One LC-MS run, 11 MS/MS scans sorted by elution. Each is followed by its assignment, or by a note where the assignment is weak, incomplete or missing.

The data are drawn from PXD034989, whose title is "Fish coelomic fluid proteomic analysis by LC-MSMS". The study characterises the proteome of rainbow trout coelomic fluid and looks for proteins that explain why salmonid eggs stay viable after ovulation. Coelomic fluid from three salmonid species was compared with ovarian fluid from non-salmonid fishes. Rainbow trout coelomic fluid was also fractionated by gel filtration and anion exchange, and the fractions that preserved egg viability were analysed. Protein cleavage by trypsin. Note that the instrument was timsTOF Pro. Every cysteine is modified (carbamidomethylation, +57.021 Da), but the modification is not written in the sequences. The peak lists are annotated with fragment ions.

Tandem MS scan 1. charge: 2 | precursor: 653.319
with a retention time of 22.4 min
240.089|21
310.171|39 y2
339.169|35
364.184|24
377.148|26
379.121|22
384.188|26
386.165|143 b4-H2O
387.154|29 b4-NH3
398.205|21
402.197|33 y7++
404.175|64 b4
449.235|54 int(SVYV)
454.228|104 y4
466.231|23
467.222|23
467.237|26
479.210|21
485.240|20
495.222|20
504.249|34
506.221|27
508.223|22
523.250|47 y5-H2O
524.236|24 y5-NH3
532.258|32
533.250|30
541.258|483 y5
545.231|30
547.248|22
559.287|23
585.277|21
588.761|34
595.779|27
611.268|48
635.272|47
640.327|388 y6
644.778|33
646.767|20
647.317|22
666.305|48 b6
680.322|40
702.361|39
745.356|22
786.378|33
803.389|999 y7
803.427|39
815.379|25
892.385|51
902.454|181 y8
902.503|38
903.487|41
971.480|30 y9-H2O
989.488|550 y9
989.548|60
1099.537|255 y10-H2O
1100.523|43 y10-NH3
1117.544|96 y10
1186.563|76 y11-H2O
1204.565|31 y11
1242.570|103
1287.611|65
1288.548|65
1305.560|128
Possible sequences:
#1 TSQSVYVSGSYK (0.99)
Mods: none; Calculated monoisotopic mass: 1304.6248 Da; Share of listed intensity explained: 71%; Protein match: Ig-like domain-containing protein (A0A8D0DB77); Precursor neutral mass: 1304.623 Da

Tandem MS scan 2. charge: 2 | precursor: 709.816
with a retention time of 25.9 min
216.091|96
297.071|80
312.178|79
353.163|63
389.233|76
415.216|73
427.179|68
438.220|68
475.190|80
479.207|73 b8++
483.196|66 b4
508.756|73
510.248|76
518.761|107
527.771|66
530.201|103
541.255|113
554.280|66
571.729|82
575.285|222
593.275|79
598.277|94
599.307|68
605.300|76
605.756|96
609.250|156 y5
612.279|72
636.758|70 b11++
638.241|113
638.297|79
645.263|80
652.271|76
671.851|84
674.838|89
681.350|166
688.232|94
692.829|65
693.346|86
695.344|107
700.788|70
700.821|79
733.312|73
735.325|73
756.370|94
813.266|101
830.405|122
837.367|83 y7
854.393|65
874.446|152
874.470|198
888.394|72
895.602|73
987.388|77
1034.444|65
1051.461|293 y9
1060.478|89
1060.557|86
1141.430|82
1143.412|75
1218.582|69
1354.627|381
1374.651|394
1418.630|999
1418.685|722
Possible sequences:
#1 HMVDVEVM[+15.9949]EDAK (0.90)
Mods: oxidation on M8; Calculated monoisotopic mass: 1417.6218 Da; Share of listed intensity explained: 9%; Precursor neutral mass: 1417.617 Da

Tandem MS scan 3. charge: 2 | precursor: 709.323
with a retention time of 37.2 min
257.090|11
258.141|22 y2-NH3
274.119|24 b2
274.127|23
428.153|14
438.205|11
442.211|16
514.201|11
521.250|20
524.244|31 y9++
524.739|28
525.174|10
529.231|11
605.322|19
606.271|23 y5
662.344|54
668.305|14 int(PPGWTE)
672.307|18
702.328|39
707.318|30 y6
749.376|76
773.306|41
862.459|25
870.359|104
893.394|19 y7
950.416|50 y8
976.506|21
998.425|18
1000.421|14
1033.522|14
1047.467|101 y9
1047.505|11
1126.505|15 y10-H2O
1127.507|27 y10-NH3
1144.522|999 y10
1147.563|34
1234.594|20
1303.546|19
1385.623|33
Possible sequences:
#1 LCPPGWTESDQK (0.99)
Mods: only the fixed ones; Calculated monoisotopic mass: 1416.6344 Da; Share of listed intensity explained: 66%; Precursor neutral mass: 1416.631 Da

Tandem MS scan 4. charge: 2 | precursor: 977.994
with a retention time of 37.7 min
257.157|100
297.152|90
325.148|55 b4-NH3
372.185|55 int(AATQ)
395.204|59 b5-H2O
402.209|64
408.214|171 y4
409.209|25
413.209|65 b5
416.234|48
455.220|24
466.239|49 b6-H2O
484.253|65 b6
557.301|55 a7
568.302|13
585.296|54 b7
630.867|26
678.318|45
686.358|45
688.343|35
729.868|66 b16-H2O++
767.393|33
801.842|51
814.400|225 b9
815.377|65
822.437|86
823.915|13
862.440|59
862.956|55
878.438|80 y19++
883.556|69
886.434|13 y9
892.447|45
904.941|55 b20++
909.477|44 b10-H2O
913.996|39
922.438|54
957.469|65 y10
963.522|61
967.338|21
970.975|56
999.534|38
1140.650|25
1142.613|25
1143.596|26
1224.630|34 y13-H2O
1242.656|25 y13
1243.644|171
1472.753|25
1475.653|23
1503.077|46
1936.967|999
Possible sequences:
#1 QAAAAATQTIAAAQHAASSSK (0.99)
Mods: none; Calculated monoisotopic mass: 1953.9868 Da; Share of listed intensity explained: 32%; Precursor neutral mass: 1953.973 Da

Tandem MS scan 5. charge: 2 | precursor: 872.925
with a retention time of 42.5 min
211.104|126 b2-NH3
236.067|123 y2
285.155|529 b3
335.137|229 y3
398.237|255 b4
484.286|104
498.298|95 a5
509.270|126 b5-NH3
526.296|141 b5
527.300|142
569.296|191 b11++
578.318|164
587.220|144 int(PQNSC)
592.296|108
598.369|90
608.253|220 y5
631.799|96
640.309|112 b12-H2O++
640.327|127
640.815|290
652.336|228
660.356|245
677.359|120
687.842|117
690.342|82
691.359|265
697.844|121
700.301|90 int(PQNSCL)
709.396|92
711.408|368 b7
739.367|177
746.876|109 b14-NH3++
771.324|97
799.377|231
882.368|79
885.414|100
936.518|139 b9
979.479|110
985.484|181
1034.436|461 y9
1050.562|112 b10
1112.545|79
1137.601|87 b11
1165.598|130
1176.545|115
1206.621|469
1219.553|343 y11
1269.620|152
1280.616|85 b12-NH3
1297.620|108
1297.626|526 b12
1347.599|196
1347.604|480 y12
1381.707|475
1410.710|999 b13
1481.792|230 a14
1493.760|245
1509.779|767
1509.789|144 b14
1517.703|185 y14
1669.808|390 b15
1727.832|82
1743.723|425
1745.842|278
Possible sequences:
#1 NLGIQGKPQNSCLVCG (0.99)
Mods: only the fixed ones; Calculated monoisotopic mass: 1743.8396 Da; Share of listed intensity explained: 51%; Protein match: Si:ch1073-126c3.2 (si:ch1073-126c3.2, A0A8C9YB27); Precursor neutral mass: 1743.835 Da

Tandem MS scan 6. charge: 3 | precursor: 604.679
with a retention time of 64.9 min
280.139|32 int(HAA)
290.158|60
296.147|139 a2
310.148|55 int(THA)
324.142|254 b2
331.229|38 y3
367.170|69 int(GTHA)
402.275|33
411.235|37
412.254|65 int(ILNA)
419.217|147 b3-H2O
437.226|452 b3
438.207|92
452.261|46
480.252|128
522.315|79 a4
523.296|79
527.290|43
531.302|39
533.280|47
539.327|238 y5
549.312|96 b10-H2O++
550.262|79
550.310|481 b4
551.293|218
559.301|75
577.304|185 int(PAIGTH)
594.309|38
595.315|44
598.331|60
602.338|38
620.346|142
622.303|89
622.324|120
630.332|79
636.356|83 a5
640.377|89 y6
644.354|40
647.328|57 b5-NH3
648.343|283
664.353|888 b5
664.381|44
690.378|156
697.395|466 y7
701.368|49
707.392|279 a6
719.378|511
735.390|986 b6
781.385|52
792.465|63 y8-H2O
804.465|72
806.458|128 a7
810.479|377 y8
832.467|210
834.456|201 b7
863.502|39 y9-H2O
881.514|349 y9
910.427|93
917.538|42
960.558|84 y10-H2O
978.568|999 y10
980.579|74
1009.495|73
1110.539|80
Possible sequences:
#1 HWILNAVPAIGTHAALK (0.99)
Mods: none; Calculated monoisotopic mass: 1811.0206 Da; Share of listed intensity explained: 69%; Protein match: Vitellogenin-2-like (LOC116055327, A0A8D0B0Y1); Precursor neutral mass: 1811.015 Da

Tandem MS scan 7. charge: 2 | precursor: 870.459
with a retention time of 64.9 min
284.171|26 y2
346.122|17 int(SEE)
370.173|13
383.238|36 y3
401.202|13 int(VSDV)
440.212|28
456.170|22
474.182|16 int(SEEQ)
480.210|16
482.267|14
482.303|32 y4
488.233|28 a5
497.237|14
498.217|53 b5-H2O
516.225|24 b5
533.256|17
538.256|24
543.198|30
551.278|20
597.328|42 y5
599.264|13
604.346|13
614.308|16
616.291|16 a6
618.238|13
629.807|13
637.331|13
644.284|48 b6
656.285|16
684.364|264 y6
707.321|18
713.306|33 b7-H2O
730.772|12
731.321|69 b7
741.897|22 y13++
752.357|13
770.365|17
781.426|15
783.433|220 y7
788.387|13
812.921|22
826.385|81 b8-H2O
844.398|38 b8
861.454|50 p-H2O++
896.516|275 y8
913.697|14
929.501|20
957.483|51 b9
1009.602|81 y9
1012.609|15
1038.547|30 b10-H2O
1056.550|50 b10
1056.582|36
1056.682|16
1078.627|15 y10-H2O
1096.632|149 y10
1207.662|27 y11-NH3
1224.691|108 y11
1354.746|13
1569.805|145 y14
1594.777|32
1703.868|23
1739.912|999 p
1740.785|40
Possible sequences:
#1 GISEEQSLLVSDVVHK (0.99)
Mods: none; Calculated monoisotopic mass: 1738.9101 Da; Share of listed intensity explained: 83%; Precursor neutral mass: 1738.903 Da

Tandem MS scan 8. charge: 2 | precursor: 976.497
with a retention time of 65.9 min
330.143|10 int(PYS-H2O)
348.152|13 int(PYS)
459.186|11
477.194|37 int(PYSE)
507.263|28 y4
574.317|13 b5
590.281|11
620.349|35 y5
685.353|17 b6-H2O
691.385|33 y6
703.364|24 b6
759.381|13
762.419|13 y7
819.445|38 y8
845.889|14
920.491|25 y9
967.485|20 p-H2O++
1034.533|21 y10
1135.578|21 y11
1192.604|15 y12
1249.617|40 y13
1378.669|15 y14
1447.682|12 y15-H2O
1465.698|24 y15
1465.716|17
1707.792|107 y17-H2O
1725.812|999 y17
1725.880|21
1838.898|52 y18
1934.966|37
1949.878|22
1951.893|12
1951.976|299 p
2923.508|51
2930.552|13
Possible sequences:
#1 ILPYSEGGTNTGAALNFAR (0.99)
Mods: none; Calculated monoisotopic mass: 1950.9799 Da; Share of listed intensity explained: 90%; Protein match: VWFA domain-containing protein (A0A8C9XHF1); Precursor neutral mass: 1950.979 Da

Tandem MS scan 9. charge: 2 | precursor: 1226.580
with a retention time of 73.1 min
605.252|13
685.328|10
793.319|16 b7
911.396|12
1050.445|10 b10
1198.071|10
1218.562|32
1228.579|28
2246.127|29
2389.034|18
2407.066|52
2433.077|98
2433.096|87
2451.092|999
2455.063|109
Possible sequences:
#1 DM[+15.9949]QVVM[+15.9949]GGLSLNTEEPTEQTIK (0.60)
Precursor neutral mass: 2451.145 Da

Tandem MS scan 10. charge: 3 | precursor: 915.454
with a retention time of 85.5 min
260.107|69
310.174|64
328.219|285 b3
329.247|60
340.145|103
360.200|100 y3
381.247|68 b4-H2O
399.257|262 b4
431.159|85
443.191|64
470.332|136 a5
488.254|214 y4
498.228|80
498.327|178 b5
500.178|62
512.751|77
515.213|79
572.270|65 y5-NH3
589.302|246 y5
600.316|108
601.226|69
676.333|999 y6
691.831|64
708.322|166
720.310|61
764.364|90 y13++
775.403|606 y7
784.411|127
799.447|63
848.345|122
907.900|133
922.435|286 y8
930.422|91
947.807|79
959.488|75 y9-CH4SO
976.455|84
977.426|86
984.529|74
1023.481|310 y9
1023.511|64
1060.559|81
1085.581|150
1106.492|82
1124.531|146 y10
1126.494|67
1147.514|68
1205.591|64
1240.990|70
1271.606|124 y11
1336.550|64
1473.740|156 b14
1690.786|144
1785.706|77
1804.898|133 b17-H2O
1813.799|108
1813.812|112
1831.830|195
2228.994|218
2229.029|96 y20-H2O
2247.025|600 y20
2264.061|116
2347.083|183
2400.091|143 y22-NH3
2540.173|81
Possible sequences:
#1 TLLAVGGWNFGTQQFTTM[+15.9949]VSTQANR (0.99)
Mods: oxidation on M18; Calculated monoisotopic mass: 2743.3388 Da; Share of listed intensity explained: 57%; Protein match: chitinase (LOC116043514, A0A8D0AGS5); Precursor neutral mass: 2743.340 Da

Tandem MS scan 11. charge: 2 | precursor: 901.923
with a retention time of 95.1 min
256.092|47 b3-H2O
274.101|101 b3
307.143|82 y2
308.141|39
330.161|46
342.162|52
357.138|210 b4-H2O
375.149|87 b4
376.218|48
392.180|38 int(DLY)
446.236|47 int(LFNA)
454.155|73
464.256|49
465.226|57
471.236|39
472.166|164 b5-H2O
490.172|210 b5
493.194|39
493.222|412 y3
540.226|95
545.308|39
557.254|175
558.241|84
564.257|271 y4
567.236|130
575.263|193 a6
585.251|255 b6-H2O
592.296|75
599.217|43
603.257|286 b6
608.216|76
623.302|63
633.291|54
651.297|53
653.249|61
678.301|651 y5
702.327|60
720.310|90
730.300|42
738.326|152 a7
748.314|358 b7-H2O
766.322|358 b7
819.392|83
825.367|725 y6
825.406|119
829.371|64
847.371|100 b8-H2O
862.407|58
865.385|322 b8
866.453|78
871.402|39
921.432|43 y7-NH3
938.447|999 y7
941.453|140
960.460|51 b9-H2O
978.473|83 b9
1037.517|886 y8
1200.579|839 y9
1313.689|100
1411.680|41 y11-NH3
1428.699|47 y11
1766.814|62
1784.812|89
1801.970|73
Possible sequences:
#1 DGTTDLYVLFNAWCK (0.99)
Mods: only the fixed ones; Calculated monoisotopic mass: 1801.8345 Da; Share of listed intensity explained: 76%; Protein match: Transglutaminase-like domain-containing protein (LOC116057795, A0A8C9YM72); Precursor neutral mass: 1801.831 Da